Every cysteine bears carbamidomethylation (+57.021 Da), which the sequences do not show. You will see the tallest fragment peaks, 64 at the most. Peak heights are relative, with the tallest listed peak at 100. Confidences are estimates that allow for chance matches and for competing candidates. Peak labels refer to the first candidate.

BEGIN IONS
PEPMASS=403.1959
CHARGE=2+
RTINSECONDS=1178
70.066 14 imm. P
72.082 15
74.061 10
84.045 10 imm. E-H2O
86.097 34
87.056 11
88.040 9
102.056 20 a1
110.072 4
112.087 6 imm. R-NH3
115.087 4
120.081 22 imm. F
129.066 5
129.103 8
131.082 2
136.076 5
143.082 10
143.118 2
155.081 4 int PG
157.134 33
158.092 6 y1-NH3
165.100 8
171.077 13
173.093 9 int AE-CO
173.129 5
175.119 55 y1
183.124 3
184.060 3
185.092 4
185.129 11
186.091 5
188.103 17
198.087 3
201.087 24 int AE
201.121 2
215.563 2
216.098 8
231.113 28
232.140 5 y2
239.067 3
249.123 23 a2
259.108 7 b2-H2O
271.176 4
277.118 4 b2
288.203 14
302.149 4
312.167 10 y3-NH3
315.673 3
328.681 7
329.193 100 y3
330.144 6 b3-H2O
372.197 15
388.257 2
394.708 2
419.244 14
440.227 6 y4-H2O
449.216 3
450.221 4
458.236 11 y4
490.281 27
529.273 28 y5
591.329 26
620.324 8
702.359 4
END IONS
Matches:
1) EFAEPGR, 99%
Mods: none; Calculated monoisotopic mass: 804.3766 Da; Share of listed intensity explained: 48%; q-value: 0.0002; Protein: CysQ protein homolog (FRAAL2107, Q0RNY0); Position in protein: 112-118; Observed mass: 804.377 Da

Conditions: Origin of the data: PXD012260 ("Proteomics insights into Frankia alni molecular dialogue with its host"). The sample is from Frankia alni ACN14a. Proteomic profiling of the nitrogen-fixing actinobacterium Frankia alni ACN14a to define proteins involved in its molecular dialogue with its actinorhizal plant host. Sample conditions: strain: ACN14a. Enzyme: trypsin. These spectra were measured on Q Exactive.